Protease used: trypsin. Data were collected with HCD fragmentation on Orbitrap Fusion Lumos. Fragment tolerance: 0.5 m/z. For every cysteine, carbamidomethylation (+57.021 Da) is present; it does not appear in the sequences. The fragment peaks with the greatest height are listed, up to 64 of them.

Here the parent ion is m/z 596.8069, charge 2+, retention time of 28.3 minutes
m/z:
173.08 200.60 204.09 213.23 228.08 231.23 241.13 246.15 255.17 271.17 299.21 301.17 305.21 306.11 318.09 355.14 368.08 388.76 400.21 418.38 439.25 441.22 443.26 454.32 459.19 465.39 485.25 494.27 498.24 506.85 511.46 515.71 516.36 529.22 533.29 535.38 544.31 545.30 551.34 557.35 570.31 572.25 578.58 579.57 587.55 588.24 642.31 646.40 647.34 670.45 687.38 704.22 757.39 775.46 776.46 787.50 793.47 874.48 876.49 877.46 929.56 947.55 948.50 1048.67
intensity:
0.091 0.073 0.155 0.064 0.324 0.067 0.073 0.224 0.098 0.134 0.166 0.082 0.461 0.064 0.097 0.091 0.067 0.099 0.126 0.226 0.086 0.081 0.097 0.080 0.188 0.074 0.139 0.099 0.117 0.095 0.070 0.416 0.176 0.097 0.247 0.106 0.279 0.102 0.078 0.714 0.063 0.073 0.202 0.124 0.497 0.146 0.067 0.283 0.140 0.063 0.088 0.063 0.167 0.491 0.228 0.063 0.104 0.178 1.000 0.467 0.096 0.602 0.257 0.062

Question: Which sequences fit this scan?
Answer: SGTATEIDITGK (confident)

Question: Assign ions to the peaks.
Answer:
  876.49 y8
  947.55 y9
  587.55 precursor-H2O 2+
  775.46 y7
  877.46 y8 M+1
  305.21 y3
  228.08 b3-H2O
  646.40 y6
  948.50 y9 M+1
  533.29 y5
  776.46 y7 M+1
  418.38 y4 or b5
  246.15 b3
  757.39 b8-H2O
  299.21 b4-H2O
  204.09 y2
  647.34 y6 M+1
  400.21 b5-H2O
  529.22 b6-H2O
  929.56 y9-H2O
  465.39 y9-H2O 2+
  642.31 b7-H2O
  1048.67 y10

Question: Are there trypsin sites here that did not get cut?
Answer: Zero missed sites.

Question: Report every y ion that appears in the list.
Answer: y2, y3, y5, y6, y7, y8, y9 and y10.

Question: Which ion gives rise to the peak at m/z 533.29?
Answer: Identity of m/z 533.29: y5 - the last 5 residues (DITGK), charge 1+.

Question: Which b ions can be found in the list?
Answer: b3.